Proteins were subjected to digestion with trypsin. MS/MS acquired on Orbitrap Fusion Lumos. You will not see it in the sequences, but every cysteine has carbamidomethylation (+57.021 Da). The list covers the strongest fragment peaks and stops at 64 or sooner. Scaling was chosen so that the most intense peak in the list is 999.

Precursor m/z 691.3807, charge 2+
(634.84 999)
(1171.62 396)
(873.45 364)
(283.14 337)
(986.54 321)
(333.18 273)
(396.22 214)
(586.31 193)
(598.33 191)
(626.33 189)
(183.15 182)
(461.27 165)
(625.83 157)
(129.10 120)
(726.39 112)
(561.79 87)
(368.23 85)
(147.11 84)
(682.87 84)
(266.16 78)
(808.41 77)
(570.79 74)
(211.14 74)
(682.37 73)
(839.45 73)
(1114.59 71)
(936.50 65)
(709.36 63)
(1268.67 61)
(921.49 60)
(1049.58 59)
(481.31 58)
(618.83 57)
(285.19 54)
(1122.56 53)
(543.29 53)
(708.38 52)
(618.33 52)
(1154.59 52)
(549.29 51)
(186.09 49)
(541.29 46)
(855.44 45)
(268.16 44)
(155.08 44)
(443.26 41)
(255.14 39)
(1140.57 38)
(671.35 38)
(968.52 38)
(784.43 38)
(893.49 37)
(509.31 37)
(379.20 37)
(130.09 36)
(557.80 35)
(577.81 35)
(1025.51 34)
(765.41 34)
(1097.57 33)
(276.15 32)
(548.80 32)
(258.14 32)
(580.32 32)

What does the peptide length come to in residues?
Residue count: 12.

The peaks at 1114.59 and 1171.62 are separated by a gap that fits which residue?
Gap of 57.03 observed, consistent with residue mass 57.02 for glycine (G).

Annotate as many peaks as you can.
147.11: y_1 +K, 276.15: y_2 +E, 333.18: y_3 +G, 461.27: y_4 +K, 598.33: y_5 +H, 726.39: y_6 +Q, 873.45: y_7 +F, 986.54: y_8 +L, 1114.59: y_9 +Q, 557.80: y_9(2+), 1171.62: y_10 +G, 586.31: y_10(2+), 1268.67: y_11 +P, 634.84: y_11(2+), 211.14: b_2 +LP, 268.16: b_3 +G, 396.22: b_4 +Q, 509.31: b_5 +L, 784.43: b_7 +FQ, 921.49: b_8 +H, 1049.58: b_9 +K, 618.33: b_11(2+) +GE, 129.10: y_1-18, 130.09: y_1-17, 258.14: y_2-18, 443.26: y_4-18, 580.32: y_5-18, 708.38: y_6-18, 709.36: y_6-17, 855.44: y_7-18, 968.52: y_8-18, 1097.57: y_9-17, 548.80: y_9-18(2+), 549.29: y_9-17(2+), 1154.59: y_10-17, 577.81: y_10-17(2+), 625.83: y_11-18(2+), 626.33: y_11-17(2+), 379.20: b_4-17, 183.15: a_2, 368.23: a_4, 481.31: a_5, 893.49: a_8, 682.37: p-18(2+), 155.08: internal-PG, 186.09: internal-GQ, 266.16: internal-HK, 283.14: internal-PGQ, 541.29: internal-FQHK, 543.29: internal-PGQLF, 671.35: internal-PGQLFQ, 618.83: b_11(2+) isotope, 682.87: p-18(2+) isotope

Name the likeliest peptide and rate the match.
* LPGQLFQHKGEK, probability 99%

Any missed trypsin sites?
1, C-terminal to K9.

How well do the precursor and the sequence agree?
Compared with the calculated m/z (691.3830), the error amounts to -3.3 ppm.